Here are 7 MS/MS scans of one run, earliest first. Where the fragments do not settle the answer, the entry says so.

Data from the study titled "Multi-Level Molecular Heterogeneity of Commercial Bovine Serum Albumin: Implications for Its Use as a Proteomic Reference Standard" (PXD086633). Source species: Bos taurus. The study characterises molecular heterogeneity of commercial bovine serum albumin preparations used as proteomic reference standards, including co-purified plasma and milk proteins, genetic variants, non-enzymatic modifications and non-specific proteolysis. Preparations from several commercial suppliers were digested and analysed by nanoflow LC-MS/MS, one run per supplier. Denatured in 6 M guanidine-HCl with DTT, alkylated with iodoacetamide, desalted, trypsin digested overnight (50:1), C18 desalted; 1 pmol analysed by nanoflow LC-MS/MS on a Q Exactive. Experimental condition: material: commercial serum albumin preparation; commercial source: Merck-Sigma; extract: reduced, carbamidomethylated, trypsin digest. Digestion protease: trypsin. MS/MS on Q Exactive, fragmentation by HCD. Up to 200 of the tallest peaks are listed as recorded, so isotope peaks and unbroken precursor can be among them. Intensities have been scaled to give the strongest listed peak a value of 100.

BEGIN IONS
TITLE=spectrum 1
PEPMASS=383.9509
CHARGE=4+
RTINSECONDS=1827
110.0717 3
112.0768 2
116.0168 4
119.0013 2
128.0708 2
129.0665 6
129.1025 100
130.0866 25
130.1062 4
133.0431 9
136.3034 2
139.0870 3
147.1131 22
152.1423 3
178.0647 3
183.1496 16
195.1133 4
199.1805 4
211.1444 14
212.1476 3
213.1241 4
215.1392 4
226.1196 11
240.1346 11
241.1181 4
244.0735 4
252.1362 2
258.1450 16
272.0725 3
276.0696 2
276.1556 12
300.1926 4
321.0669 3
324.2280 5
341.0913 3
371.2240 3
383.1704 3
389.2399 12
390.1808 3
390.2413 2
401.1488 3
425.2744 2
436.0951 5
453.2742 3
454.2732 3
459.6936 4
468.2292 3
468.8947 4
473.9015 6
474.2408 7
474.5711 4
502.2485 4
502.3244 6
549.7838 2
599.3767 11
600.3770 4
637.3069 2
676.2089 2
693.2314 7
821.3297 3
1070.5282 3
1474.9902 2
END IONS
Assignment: LKEC(cam)C(cam)DKPLLEK
How sure: 90%
Modifications: carbamidomethylation on C4 and carbamidomethylation on C5; Residues whose order the peaks leave open: K2-K7
Fragment matches:
y_1-H2O 129.1025
y_1-NH3 130.0866
y_1 147.1131
y_2-H2O 258.1450
y_2 276.1556
y_3 389.2399
y_5 599.3767
Imm-C(cam) 133.0431
y_4 502.3244
y_11+++ 473.9015
int(C(cam)C(cam)D) 436.0951
int(PLL) 324.2280
y_5 isotope 600.3770
y_1-H2O isotope 130.1062
y_5++ 300.1926
int(PLLE) 453.2742
y_3 isotope 390.2413

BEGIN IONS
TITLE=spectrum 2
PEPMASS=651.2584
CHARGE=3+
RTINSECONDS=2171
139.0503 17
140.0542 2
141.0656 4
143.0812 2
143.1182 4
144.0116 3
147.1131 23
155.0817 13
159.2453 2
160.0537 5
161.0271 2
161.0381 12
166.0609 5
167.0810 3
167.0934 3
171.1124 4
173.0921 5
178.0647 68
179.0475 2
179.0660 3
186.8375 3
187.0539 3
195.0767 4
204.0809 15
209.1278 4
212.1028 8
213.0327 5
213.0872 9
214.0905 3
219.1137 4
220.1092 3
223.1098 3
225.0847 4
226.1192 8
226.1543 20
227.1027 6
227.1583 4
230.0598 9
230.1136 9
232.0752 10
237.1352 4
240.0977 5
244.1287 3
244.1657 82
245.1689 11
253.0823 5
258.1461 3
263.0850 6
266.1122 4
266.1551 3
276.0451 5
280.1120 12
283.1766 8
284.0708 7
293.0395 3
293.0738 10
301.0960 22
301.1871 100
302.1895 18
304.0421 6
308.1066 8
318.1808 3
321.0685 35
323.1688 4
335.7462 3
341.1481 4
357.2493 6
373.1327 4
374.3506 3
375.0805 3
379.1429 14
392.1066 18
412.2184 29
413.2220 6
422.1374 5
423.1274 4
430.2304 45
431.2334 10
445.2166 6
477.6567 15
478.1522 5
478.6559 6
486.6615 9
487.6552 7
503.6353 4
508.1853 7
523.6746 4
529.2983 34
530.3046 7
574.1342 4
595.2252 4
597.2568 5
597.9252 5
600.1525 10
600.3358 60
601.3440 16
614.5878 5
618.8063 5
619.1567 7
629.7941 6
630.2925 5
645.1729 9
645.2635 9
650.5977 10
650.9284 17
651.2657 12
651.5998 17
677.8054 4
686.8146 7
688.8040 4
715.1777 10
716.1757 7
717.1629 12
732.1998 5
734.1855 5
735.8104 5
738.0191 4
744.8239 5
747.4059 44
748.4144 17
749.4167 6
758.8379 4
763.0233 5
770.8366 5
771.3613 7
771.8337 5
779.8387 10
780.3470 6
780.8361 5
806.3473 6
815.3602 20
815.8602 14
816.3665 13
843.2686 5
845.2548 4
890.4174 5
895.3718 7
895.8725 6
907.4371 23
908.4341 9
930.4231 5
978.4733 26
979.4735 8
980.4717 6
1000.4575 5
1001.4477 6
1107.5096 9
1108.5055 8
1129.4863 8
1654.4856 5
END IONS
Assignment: C(cam)C(cam)AADDKEAC(cam)FAVEGPK, carrying an aluminium ion in place of three protons (+23.958 Da) at an undetermined site
How sure: 90%
Fragment matches:
y_3 301.1871
y_2 244.1657
y_6 600.3358
y_4 430.2304
y_7 747.4059
b_2 321.0685
y_5 529.2983
y_4-H2O 412.2184
y_9 978.4733
y_1 147.1131
y_8 907.4371
y_2-H2O 226.1543
y_3 isotope 302.1895
b_3 392.1066
y_7 isotope 748.4144
y_6 isotope 601.3440
int(C(cam)A-CO) 204.0809
int(AC(cam)F) 379.1429
int(GP) 155.0817
int(C(cam)F-CO) 280.1120
b_6 717.1629
y_2 isotope 245.1689
a_2 293.0738
int(C(cam)A) 232.0752
y_4 isotope 431.2334
y_10 1107.5096
y_8 isotope 908.4341
y_9 isotope 979.4735
y_10 isotope 1108.5055
int(C(cam)F) 308.1066
y_3-H2O 283.1766
int(EAC(cam)F) 508.1853
b_8++ 487.6552
y_5 isotope 530.3046
y_7 2nd isotope 749.4167
y_4-H2O isotope 413.2220
y_9 2nd isotope 980.4717
y_8-H2O++ 445.2166
y_14-H2O++ 771.8337
y_8-NH3 890.4174
y_2-H2O isotope 227.1583
int(FA) 219.1137
b_7 845.2548
int(AV) 171.1124
b_7++ 423.1274
int(AV-CO) 143.1182
int(KE) 258.1461
int(DK) 244.1287
int(FAV) 318.1808
int(AA) 143.0812

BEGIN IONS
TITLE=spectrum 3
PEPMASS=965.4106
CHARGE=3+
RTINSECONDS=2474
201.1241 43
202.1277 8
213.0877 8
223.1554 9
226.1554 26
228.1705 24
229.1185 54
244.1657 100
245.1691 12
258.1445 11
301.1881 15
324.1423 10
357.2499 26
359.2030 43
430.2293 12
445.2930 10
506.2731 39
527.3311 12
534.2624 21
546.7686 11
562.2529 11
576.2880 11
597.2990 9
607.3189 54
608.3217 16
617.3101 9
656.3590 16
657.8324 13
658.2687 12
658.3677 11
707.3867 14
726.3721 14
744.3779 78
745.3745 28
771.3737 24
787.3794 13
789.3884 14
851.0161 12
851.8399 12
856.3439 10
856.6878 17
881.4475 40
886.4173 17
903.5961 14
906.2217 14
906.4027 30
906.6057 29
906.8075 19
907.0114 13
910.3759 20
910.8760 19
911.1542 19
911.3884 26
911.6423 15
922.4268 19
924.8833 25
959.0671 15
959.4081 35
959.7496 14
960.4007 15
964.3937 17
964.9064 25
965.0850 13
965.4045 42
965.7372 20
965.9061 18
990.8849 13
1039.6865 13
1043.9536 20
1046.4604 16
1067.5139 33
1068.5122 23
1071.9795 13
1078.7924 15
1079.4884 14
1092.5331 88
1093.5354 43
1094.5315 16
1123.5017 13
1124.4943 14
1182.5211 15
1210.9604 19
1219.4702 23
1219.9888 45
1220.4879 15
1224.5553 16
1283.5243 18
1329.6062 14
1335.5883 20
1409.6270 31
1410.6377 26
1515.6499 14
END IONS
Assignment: EVVKSEDGSDC(cam)GDADFDWHHTFPSR isolated at M+1
How sure: 99%
Modifications: carbamidomethylation on C11; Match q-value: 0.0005; Residues whose order the peaks leave open: E1-V2, S5-D7, G8-D10, C11-D13, A14-D15, P23-R25
Fragment matches:
y_6 744.3779
b_2 229.1185
y_5 607.3189
y_3 359.2030
a_2 201.1241
y_7 881.4475
y_4 506.2731
prec-NH3+++ 959.4081
y_8 1067.5139
y_6 isotope 745.3745
y_8 isotope 1068.5122
y_21++ 1219.4702
y_8++ 534.2624
y_21-NH3++ 1210.9604
y_22++ 1283.5243
y_5 isotope 608.3217
b_10 1046.4604
prec-H2O+++ 959.0671
y_9 1182.5211
prec-NH3+++ isotope 959.7496
y_6-H2O 726.3721
y_10 1329.6062
y_12 1515.6499
b_7 787.3794
int(WHHT) 562.2529
b_16++ 856.3439
a_2 isotope 202.1277

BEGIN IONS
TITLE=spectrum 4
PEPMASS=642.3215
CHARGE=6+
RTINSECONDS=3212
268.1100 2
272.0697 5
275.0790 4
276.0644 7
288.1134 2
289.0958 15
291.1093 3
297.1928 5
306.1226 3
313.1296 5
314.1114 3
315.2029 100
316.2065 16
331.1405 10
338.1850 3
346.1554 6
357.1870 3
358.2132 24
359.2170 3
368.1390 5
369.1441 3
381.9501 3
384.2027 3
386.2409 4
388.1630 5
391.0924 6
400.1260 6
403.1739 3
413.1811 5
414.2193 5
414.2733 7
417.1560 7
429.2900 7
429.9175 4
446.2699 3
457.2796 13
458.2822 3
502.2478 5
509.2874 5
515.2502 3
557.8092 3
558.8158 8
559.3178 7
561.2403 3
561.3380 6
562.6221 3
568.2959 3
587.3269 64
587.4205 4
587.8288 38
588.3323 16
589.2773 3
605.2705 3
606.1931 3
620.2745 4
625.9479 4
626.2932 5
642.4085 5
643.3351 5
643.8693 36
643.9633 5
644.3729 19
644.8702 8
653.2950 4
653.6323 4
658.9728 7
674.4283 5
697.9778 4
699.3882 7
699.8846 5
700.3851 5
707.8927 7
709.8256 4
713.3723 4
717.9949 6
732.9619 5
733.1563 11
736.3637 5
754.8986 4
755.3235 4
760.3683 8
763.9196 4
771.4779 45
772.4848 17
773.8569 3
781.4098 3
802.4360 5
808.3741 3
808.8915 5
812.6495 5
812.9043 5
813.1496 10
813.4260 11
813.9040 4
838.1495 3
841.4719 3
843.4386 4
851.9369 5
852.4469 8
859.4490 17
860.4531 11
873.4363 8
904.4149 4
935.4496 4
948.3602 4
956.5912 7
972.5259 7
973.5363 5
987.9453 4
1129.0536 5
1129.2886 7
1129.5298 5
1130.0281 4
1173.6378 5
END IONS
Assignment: GIWGSVC(cam)DDGWAKKEEQVVC(cam)QQLGC(cam)GKPIFVPAK isolated at M+2
How sure: 85%
Modifications: carbamidomethylation on C7, carbamidomethylation on C20 and carbamidomethylation on C25; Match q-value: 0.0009; Residues whose order the peaks leave open: G1-W3, S5-V19, C20-Q21, Q22-L23, G26-K27, P32-K34
Fragment matches:
y_3 315.2029
y_11++ 587.3269
y_7 771.4779
y_11++ isotope 587.8288
int(PIF) 358.2132
y_7 isotope 772.4848
y_3 isotope 316.2065
y_11++ 2nd isotope 588.3323
int(C(cam)Q) 289.0958
int(AKKE) 457.2796
int(WGS) 331.1405
y_10++ 558.8158
y_4 414.2733
int(C(cam)QQ) 417.1560
y_13++ 707.8927
y_10++ isotope 559.3178
y_9 956.5912
y_13-NH3++ 699.3882
int(C(cam)D) 276.0644
int(C(cam)DD) 391.0924
int(C(cam)GK) 346.1554
y_5 561.3380
int(VC(cam)Q) 388.1630
y_15++ 851.9369
int(WGS-H2O) 313.1296
y_3-H2O 297.1928
y_11 1173.6378
y_6 674.4283
y_13-NH3++ isotope 699.8846
b_4 414.2193
y_13-NH3++ 2nd isotope 700.3851
y_15-NH3++ 843.4386
y_7++ 386.2409
int(GC(cam)G) 275.0790
int(PIF) isotope 359.2170
int(AKKE) isotope 458.2822
y_15+++ 568.2959
b_3 357.1870
int(GC(cam)GK) 403.1739

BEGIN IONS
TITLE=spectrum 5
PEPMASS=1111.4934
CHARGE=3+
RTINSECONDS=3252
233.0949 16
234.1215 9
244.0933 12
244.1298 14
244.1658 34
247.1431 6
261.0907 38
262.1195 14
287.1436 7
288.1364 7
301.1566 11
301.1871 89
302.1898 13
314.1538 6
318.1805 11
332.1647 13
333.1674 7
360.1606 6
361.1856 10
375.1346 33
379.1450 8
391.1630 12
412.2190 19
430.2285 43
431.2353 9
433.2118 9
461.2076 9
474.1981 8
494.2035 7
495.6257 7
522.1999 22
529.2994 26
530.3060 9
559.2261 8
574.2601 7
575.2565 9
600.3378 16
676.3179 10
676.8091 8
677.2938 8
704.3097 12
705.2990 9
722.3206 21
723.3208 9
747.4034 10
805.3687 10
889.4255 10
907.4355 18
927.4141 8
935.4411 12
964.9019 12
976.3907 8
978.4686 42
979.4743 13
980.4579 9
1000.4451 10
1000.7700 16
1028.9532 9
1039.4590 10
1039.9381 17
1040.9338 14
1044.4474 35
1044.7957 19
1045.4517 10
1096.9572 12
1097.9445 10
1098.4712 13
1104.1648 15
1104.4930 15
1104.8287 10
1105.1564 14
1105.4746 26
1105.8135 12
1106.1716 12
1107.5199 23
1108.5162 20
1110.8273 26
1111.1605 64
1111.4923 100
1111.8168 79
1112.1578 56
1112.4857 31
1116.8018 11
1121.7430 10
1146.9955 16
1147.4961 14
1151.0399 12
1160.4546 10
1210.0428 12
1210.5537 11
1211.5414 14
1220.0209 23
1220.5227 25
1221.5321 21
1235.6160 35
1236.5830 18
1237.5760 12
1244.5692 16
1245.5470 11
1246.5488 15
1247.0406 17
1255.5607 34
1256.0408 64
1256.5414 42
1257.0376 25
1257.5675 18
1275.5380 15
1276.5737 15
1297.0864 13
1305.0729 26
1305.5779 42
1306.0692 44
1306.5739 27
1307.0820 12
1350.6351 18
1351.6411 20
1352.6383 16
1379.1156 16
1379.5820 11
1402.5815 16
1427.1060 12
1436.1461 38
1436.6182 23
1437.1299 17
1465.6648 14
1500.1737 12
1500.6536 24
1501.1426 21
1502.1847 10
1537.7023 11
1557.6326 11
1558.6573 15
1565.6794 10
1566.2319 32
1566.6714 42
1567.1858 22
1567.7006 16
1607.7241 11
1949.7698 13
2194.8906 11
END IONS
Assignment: TVMENFVAFVDKC(cam)C(cam)AADDKEAC(cam)FAVEGPK + an aluminium ion in place of three protons (+23.958 Da) (site open)
How sure: 90%
Fragment matches:
y_3 301.1871
y_4 430.2285
y_27++ 1566.6714
y_9 978.4686
y_11 1235.6160
y_2 244.1658
int(MEN) 375.1346
prec-H2O+++ 1105.4746
y_5 529.2994
y_25++ 1436.6182
y_10 1107.5199
y_27++ isotope 1567.1858
int(MENF) 522.1999
b_6 722.3206
y_12 isotope 1351.6411
y_10 isotope 1108.5162
y_4-H2O 412.2190
y_8 907.4355
y_12 1350.6351
y_25++ isotope 1437.1299
b_24++ 1402.5815
y_27++ 2nd isotope 1567.7006
y_12 2nd isotope 1352.6383
y_6 600.3378
y_13 1465.6648
b_3 332.1647
y_9 isotope 979.4743
y_3 isotope 302.1898
int(ENF) 391.1630
b_6-H2O 704.3097
prec-H2O+++ isotope 1105.8135
y_19 2194.8906
y_15 1607.7241
y_24++ 1379.5820
int(FVA) 318.1805
y_27-H2O++ 1557.6326
b_13 1565.6794
y_19++ 1097.9445
y_7 747.4034
int(NFV) 361.1856
y_8-H2O 889.4255
b_4 461.2076
a_4 433.2118
y_5 isotope 530.3060
b_6 isotope 723.3208
b_5 575.2565
b_6-NH3 705.2990
y_4 isotope 431.2353
int(AC(cam)F) 379.1450
int(VME) 360.1606
b_3-H2O 314.1538

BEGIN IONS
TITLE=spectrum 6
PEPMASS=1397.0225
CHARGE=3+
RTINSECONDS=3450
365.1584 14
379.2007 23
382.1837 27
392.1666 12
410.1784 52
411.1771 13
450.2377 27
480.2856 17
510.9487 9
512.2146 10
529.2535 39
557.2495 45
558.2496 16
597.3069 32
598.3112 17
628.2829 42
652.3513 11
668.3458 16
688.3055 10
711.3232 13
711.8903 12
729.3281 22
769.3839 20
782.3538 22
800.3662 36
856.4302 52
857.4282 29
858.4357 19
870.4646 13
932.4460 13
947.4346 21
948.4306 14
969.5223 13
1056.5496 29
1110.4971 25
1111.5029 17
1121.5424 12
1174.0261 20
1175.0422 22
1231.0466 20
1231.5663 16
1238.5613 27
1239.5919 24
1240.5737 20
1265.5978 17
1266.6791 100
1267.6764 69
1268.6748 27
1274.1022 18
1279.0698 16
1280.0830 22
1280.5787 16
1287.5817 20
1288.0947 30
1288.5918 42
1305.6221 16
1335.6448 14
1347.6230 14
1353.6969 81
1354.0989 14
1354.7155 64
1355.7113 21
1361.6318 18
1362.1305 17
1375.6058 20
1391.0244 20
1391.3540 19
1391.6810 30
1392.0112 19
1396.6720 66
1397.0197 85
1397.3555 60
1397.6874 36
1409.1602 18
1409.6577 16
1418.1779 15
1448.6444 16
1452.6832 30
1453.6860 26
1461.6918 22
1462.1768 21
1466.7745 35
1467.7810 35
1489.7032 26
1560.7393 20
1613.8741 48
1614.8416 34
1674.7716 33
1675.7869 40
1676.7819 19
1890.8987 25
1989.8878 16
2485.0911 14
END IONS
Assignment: ANSHFATAFYQHLADSKNNNDNIFLSPLSISTAFAMTK isolated at M+2
How sure: 98%
Modifications: none; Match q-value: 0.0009; Residues whose order the peaks leave open: A1-H4, L13-D15, S16-D21, P27-L28, M36-K38
Fragment matches:
y_12 1266.6791
y_13 1353.6969
y_12 isotope 1267.6764
y_8 856.4302
b_4 410.1784
y_15 1613.8741
b_5 557.2495
b_6 628.2829
b_15 isotope 1675.7869
a_5 529.2535
b_8 800.3662
y_14 1466.7745
y_14 isotope 1467.7810
b_15 1674.7716
y_5 597.3069
b_26-NH3++ 1452.6832
y_10 1056.5496
y_8 isotope 857.4282
y_4 450.2377
b_11 1238.5613
a_4 382.1837
y_12 2nd isotope 1268.6748
b_10 1110.4971
y_3 379.2007
b_7 729.3281
b_8-H2O 782.3538
b_9 947.4346
y_7 769.3839
b_21++ 1174.0261
b_12 1375.6058
b_22++ 1231.0466
b_23++ 1287.5817
b_15 2nd isotope 1676.7819
y_8 2nd isotope 858.4357
b_25-NH3++ 1409.1602
b_10 isotope 1111.5029
y_5 isotope 598.3112
b_23-NH3++ 1279.0698
y_24-H2O++ 1305.6221
y_6 668.3458
b_5 isotope 558.2496
b_25-NH3++ isotope 1409.6577
a_12 1347.6230
b_9 isotope 948.4306
b_7-H2O 711.3232
y_9 969.5223
b_4-H2O 392.1666
b_12++ 688.3055

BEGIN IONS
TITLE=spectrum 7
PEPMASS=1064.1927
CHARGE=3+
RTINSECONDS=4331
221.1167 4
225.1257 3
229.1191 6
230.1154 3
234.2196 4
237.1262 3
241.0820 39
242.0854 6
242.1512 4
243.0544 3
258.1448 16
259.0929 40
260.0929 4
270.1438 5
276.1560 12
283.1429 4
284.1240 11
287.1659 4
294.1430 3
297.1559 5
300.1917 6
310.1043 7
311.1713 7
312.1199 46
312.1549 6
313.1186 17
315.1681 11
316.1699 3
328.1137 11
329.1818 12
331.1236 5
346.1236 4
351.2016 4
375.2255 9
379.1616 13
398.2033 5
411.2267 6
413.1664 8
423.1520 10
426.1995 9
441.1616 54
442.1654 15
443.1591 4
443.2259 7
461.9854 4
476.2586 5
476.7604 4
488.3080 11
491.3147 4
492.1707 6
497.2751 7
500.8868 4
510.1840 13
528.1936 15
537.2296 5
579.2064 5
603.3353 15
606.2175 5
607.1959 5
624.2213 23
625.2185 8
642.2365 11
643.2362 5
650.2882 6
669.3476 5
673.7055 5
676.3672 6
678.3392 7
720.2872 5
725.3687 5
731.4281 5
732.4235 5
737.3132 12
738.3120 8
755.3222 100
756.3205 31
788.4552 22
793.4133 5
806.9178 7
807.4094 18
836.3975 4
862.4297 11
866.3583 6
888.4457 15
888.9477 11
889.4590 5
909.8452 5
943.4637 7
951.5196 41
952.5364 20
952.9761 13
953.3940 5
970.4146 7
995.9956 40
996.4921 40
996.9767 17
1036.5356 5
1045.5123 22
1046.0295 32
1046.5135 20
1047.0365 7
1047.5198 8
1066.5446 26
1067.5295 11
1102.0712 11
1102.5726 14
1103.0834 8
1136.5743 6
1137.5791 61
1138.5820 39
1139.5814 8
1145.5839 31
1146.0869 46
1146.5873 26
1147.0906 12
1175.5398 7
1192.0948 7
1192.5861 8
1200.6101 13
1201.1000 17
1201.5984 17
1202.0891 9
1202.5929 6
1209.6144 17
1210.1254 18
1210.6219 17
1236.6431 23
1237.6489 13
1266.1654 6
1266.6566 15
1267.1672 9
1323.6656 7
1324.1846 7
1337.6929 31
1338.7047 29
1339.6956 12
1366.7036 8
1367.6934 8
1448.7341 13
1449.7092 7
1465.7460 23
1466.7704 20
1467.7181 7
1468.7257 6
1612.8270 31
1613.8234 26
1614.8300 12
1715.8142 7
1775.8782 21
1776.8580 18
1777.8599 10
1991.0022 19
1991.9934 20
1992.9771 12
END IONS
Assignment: Q(deam)AEESNLQSLVSQYFQTVADYGKDLVEK
How sure: 55%
Close rivals: QAEESNLQSLVSQYFQTVADYGKDLVEK isolated at M+1, probability 30%; QAEESN(deam)LQSLVSQYFQTVADYGKDLVEK, probability 5%
Fragment matches, taking the likeliest candidate:
b_7-H2O 755.3222
y_10 1137.5791
b_4-H2O 441.1616
y_20++ isotope 1146.0869
b_3-H2O 312.1199
y_8 951.5196
y_17++ isotope 996.4921
int(EE) 259.0929
y_17++ 995.9956
int(EE-H2O) 241.0820
y_10 isotope 1138.5820
b_7-H2O isotope 756.3205
y_20++ 1145.5839
y_14 1612.8270
y_12 1337.6929
y_12 isotope 1338.7047
y_14 isotope 1613.8234
y_20++ 2nd isotope 1146.5873
y_9 1066.5446
y_13 1465.7460
y_11 1236.6431
y_7 788.4552
y_18++ 1045.5123
y_15 1775.8782
y_17 isotope 1991.9934
y_17 1991.0022
y_21++ isotope 1210.1254
y_21++ 2nd isotope 1210.6219
y_21++ 1209.6144
y_2-H2O 258.1448
y_15++ 888.4457
b_5-H2O 528.1936
y_5 603.3353
y_22++ isotope 1266.6566
b_4-H2O isotope 442.1654
y_19++ isotope 1102.5726
int(SQY) 379.1616
y_21-H2O++ 1200.6101
y_13-NH3 1448.7341
y_11 isotope 1237.6489
y_20++ 3rd isotope 1147.0906
y_14 2nd isotope 1614.8300
int(LQS) 329.1818
y_2 276.1560
int(EES-H2O) 328.1137
b_6-H2O 642.2365
y_15++ isotope 888.9477
y_4 488.3080
y_19++ 1102.0712
int(SNL) 315.1681
y_22++ 2nd isotope 1267.1672
y_3 375.2255
y_24++ 1366.7036
y_19++ 2nd isotope 1103.0834
y_10 2nd isotope 1139.5814
y_16-H2O++ 943.4637
y_14++ 806.9178
int(LQS-H2O) 311.1713
b_26-NH3++ 1449.7092
int(SNLQ) 443.2259
b_9-H2O 970.4146
y_20-H2O++ 1136.5743
y_22++ 1266.1654
int(SLV) 300.1917
int(DL) 229.1191
int(EE-H2O) isotope 242.0854
y_6 731.4281
y_18-H2O++ 1036.5356
y_12++ 669.3476
int(SNL-H2O) 297.1559
int(ESN) 331.1236
b_6-H2O isotope 643.2362
y_8++ 476.2586
int(EES) 346.1236
int(LQ) 242.1512
y_8++ isotope 476.7604
int(SNL) isotope 316.1699
int(QT) 230.1154